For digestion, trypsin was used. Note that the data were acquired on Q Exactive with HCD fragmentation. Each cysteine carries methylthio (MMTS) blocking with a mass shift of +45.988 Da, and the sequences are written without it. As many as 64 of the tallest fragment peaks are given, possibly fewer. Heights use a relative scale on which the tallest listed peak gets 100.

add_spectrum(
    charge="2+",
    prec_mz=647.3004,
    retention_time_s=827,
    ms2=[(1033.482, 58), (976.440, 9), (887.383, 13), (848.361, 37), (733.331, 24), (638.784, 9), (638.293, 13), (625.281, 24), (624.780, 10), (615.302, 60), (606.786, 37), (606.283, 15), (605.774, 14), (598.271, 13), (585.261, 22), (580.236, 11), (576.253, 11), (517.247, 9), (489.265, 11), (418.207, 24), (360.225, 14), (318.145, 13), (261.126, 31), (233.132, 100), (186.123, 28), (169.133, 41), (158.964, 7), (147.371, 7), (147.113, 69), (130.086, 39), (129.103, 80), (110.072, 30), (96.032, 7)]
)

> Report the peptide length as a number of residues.
Residue count: 11.

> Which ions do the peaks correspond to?
m/z 147.113: y1+ +K
m/z 360.225: y3+ +NV
m/z 489.265: y4+ +E
m/z 733.331: y6+ +ED
m/z 848.361: y7+ +D
m/z 976.440: y8+ +K
m/z 1033.482: y9+ +G
m/z 517.247: y9++
m/z 261.126: b2+ +M(ox)L
m/z 318.145: b3+ +G
m/z 129.103: y1-H2O+
m/z 130.086: y1-NH3+
m/z 233.132: a2+
m/z 615.302: prec-CH4SO++
m/z 638.293: prec-H2O++
m/z 638.784: prec-NH3++
m/z 186.123: int. GK

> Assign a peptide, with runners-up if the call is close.
1) M(ox)LGKDEDENVK, probability 99%

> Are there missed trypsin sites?
1 found, after K4.